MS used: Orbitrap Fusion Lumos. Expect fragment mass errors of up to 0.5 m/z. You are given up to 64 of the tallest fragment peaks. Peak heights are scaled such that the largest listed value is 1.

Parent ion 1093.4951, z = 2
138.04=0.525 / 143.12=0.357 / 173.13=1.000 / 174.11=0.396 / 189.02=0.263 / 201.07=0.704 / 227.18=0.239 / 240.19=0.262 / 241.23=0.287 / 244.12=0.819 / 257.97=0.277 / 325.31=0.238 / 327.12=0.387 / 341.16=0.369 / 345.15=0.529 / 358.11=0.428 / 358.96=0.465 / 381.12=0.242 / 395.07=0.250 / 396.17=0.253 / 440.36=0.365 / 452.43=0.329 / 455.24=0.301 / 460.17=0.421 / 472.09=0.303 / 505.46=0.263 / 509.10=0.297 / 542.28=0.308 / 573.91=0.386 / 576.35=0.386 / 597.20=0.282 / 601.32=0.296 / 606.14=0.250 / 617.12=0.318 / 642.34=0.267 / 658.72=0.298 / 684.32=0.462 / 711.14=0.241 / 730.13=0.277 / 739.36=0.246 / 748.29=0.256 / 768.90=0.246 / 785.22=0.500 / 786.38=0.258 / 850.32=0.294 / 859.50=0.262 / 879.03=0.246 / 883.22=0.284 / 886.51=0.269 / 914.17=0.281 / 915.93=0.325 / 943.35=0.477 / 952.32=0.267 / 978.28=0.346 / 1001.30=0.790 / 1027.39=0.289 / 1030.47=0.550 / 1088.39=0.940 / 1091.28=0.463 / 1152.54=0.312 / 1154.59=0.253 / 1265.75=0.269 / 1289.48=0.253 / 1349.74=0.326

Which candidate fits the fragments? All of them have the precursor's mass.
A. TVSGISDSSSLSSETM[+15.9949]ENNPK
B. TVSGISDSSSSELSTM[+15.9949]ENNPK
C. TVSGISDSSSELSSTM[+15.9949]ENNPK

A.

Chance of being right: 99%
Peak labels:
* 244.12 = y(2)
* 358.11 = y(3)
* 472.09 = y(4)
* 601.32 = y(5)
* 748.29 = y(6)
* 978.28 = y(8)
* 1152.54 = y(10)
* 201.07 = b(2)
* 345.15 = b(4)
* 227.18 = y(2)-NH3
* 327.12 = b(4)-H2O
* 642.34 = b(7)-H2O
* 173.13 = a(2)